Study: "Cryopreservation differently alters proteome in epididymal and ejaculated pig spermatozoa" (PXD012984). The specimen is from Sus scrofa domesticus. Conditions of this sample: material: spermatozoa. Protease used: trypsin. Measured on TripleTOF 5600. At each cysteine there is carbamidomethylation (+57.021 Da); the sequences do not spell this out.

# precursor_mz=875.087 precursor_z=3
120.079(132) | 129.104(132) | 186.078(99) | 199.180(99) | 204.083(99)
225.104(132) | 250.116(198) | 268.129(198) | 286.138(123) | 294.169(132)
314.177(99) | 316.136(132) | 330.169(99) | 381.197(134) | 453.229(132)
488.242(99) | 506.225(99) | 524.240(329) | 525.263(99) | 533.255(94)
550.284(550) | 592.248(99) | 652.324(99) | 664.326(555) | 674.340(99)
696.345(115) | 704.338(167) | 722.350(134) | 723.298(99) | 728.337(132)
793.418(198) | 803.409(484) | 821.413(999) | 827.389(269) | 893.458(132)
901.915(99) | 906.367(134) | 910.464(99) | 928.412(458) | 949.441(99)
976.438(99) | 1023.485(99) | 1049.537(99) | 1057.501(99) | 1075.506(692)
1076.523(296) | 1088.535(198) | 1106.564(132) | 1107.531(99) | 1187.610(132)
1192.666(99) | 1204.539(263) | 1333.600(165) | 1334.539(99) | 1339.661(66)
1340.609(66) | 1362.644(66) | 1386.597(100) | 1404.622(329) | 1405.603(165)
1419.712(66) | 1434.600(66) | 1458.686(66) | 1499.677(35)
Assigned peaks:
  453.23 y3 +FMR
  550.28 y4 +P
  664.33 y5 +N
  827.39 y6 +Y
  1075.51 y8 +FT
  1204.54 y9 +E
  1333.60 y10 +E
  1404.62 y11 +A
  901.92 y15^2
  524.24 b5
  722.35 b7 +PT
  821.41 b8 +V
  1106.56 b11 +PST
  1419.71 b14 +IAE
  533.26 y4-NH3
  1057.50 y8-H2O
  1386.60 y11-H2O
  1499.68 y12-H2O
  704.34 b7-H2O
  803.41 b8-H2O
  1088.54 b11-H2O
  793.42 a8
  120.08 F immonium
Leading candidate: HSLGEPTVPSTIAEEFTYNPFMR
Certainty: 0.99
Other possibilities: none found
Calculated monoisotopic mass: 2622.2424 Da; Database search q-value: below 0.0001; Measured neutral mass: 2622.239 Da; Stretches of unproven order: H1-E5, P6-T7, P9-T11, F16-T17, F21-R23